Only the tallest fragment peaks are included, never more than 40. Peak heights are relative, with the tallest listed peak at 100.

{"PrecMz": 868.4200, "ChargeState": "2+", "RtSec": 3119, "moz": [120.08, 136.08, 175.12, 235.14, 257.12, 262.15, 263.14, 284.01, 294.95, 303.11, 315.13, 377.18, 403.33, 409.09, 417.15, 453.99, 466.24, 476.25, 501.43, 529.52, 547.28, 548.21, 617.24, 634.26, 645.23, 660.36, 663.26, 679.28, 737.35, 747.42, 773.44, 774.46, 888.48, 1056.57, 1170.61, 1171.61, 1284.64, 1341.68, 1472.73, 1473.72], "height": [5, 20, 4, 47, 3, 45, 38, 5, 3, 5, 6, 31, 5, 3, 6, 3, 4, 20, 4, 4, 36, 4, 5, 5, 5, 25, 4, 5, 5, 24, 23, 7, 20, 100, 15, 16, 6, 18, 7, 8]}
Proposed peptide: YVMGNNPADLLAVDSR isolated at M+1
Assignment confidence: 90%
Other candidates: none
Calculated monoisotopic mass: 1733.8407 Da
Explained intensity: 83%
Cleavages seen: 13 of 15
Neutral mass: 1734.825 Da (M+1 peak)
Order not fixed by the main ion series: Y1-V2, P7-A8
Fragment matches: 136.08: imm(Y), 175.12: y1, 235.14: a2, 262.15: y2, 263.14: b2, 303.11: internal-MGN, 377.18: y3, 417.15: internal-MGNN, 476.25: y4, 547.28: y5, 548.21: b5-NH3, 660.36: y6, 679.28: b6, 773.44: y7, 888.48: y8, 1056.57: y10, 1170.61: y11, 1171.61: y11 13C, 1284.64: y12, 1341.68: y13, 1472.73: y14, 1473.72: b14

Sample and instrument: The sample originates from Homo sapiens. Digest: trypsin. Fragmentation used: HCD.